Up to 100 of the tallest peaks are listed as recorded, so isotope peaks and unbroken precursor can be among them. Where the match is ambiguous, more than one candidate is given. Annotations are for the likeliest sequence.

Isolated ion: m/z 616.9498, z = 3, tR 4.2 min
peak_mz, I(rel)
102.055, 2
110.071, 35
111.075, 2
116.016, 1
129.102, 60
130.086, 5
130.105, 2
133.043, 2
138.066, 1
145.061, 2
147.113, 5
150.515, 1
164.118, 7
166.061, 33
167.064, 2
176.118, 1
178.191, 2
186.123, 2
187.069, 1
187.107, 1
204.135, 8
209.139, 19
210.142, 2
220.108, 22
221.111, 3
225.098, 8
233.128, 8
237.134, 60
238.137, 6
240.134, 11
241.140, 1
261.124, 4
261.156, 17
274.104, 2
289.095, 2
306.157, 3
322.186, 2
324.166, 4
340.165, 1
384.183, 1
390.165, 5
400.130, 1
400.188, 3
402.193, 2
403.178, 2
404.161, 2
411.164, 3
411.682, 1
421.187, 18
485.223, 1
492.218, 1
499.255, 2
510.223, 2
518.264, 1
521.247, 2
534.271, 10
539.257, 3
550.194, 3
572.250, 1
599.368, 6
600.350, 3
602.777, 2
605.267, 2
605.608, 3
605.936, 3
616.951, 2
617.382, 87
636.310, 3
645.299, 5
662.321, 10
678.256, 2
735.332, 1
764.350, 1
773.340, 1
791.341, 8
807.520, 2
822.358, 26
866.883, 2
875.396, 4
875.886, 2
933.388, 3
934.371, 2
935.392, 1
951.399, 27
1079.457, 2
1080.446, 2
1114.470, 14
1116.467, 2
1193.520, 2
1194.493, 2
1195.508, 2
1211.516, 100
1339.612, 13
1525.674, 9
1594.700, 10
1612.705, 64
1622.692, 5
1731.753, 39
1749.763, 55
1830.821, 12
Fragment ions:
  147.113 y1
  204.135 y2
  261.156 y3
  421.187 y4
  534.271 y5
  662.321 y6
  822.358 y7
  411.682 y7^2
  951.399 y8
  1114.470 y9
  1211.516 y10
  1339.612 y11
  1525.674 y13
  1612.705 y14
  1749.763 y15
  237.134 b2
  324.166 b3
  129.102 y1-H2O
  130.086 y1-NH3
  186.123 y2-H2O
  187.107 y2-NH3
  403.178 y4-H2O
  404.161 y4-NH3
  645.299 y6-NH3
  933.388 y8-H2O
  934.371 y8-NH3
  1194.493 y10-NH3
  1594.700 y14-H2O
  1731.753 y15-H2O
  306.157 b3-H2O
  492.218 b5-H2O
  209.139 a2
  616.951 p^3
  145.061 internal SG
  187.069 internal GE
  225.098 internal HS
  233.128 internal PY-CO
  261.124 internal PY
  274.104 internal SGE
  289.095 internal C(cam)Q
  390.165 internal PYE
  411.164 internal HSGE
  518.264 internal EKPY
  550.194 internal PYEC(cam)
  678.256 internal PYEC(cam)Q
  791.341 internal PYEC(cam)QL
  102.055 immonium E
  110.071 immonium H
  133.043 immonium C(cam)
  111.075 immonium H 13C
  130.105 y1-H2O 13C
  210.142 a2 13C
  238.137 b2 13C
Hits:
1. VHSGEKPYEC(cam)QLC(cam)GGK 99%
Modifications: carbamidomethylation on C10 and carbamidomethylation on C13; Calculated mass: 1847.8295 Da; Error: -1.0 ppm; Cleavages seen: 14 of 15; Precursor neutral mass: 1847.828 Da; Residues whose order the peaks leave open: G4-E5

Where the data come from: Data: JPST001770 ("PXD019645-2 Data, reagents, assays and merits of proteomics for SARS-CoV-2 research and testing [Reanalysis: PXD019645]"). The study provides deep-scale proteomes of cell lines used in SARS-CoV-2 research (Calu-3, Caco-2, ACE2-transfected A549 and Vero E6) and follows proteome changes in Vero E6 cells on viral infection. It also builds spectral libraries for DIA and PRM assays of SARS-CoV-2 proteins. The proteins underwent trypsin digestion. Recorded on Orbitrap Fusion Lumos.